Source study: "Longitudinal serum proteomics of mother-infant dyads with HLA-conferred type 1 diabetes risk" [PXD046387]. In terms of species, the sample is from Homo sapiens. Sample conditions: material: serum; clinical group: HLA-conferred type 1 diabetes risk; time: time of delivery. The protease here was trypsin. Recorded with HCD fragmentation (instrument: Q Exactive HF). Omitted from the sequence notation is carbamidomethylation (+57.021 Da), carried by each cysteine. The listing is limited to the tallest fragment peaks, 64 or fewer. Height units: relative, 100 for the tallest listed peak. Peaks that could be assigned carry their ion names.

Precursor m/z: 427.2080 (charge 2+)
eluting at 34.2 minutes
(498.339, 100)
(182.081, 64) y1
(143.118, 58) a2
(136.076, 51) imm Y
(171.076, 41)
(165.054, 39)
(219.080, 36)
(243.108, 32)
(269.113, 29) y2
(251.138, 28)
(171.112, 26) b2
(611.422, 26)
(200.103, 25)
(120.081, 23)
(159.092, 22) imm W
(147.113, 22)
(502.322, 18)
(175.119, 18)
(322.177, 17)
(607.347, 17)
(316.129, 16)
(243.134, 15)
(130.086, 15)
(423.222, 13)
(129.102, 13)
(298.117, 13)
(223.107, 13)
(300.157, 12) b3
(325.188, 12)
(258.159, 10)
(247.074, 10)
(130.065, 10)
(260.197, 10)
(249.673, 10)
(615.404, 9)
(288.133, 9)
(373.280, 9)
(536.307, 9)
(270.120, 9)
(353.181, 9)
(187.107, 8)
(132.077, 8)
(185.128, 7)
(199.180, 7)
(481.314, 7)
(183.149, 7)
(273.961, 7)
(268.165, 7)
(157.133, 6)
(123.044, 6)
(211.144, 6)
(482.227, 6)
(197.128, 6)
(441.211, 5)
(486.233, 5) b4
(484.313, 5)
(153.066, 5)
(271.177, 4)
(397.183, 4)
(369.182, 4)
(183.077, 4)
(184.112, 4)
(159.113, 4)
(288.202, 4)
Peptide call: GLEWVSY
P(correct): 95%
Modified residues: none; Matched intensity: 25%; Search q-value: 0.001; Observed mass: 852.401 Da; Cleavage: one end was not made by the enzyme; Residues the ladder does not order: G1-L2